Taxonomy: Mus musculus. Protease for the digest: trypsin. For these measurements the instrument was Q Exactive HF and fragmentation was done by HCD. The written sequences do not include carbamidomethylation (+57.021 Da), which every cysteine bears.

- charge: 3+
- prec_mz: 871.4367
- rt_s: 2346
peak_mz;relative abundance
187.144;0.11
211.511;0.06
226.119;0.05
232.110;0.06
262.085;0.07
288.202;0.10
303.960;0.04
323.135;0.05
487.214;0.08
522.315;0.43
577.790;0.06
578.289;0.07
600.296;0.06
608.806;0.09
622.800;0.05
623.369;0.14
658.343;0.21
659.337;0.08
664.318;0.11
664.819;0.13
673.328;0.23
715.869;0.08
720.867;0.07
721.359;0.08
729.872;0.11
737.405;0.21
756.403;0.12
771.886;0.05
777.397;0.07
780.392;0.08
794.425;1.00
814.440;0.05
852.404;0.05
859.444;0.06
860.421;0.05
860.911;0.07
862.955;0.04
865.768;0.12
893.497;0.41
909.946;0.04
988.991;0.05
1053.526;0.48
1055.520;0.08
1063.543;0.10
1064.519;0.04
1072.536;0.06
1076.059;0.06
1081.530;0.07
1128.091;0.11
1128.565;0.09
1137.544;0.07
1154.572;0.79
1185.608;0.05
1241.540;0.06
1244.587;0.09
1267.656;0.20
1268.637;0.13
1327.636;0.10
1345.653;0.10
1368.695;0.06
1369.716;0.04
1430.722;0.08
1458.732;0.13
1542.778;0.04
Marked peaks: 288.20 = y2 +LR | 522.32 = y4 +PH | 623.37 = y5 +T | 737.41 = y6 +N | 794.43 = y7 +G | 893.50 = y8 +V | 1053.53 = y9 +C | 1154.57 = y10 +T | 577.79 = y10^2+ | 1267.66 = y11 +I | 1368.70 = y12 +T | 1063.54 = y19^2+ | 1128.09 = y20^2+ +E | 487.21 = b4 | 600.30 = b5 +I | 756.40 = b6 +R | 1081.53 = b10 | 1244.59 = b11 +Y | 622.80 = b11^2+ | 1345.65 = b12 +T | 673.33 = b12^2+ | 1458.73 = b13 +I | 729.87 = b13^2+ | 780.39 = b14^2+ +T | 860.42 = b15^2+ +C | 909.95 = b16^2+ +V | 777.40 = y7-NH3 | 1137.54 = y10-NH3 | 1064.52 = b10-NH3 | 1327.64 = b12-H2O | 664.32 = b12-H2O^2+ | 664.82 = b12-NH3^2+ | 720.87 = b13-H2O^2+ | 721.36 = b13-NH3^2+ | 1542.78 = b14-NH3 | 771.89 = b14-NH3^2+ | 865.77 = precursor-NH3^3+ | 262.09 = internal TC | 578.29 = y10^2+ isotope
Leading candidate: DNKEIRPGGNYTITCVGNTPHLR
Posterior probability: 0.99
Chemical formula: C110H178N36O36S | Matched intensity: 78% | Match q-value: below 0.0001 | Protein: Titin (Ttn, A2ASS6) | Position in protein: 7195-7217 | Stretches of unproven order: D1-K3, P7-N10, P20-H21, L22-R23